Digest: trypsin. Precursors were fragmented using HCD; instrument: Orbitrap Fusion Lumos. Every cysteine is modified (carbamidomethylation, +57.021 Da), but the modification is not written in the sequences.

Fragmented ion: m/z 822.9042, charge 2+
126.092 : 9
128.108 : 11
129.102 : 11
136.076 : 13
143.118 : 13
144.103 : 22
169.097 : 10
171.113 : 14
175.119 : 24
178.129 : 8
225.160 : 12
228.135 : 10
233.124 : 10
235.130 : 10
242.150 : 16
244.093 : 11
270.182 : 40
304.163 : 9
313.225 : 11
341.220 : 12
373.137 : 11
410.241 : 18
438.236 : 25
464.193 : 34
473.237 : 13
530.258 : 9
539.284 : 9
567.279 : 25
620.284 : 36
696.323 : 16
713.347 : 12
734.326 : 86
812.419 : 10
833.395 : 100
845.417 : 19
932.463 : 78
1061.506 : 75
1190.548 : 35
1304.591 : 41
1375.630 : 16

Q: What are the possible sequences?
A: VGLANEEVVNGVCER (99%)

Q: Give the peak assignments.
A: 129.102 (a2), 143.118 (internal-GL-28), 171.113 (internal-GL), 175.119 (y1), 242.150 (internal-GLA), 244.093 (internal-NE), 270.182 (b3), 304.163 (y2), 313.225 (a4), 341.220 (b4), 373.137 (internal-NEE), 438.236 (b5-17), 464.193 (y3), 567.279 (b6-17), 620.284 (y5), 696.323 (b7-17), 713.347 (b7), 734.326 (y6), 812.419 (b8), 833.395 (y7), 932.463 (y8), 1061.506 (y9), 1190.548 (y10), 1304.591 (y11), 1375.630 (y12)

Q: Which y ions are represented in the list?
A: y1, y2, y3, y5, y6, y7, y8, y9, y10, y11 and y12.

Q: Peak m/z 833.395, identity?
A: m/z 833.395 is identified as y7, representing the last 7 residues (VNGVCER), charge 1+.

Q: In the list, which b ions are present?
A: b3, b4, b7 and b8.

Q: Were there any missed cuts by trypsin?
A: No site was missed.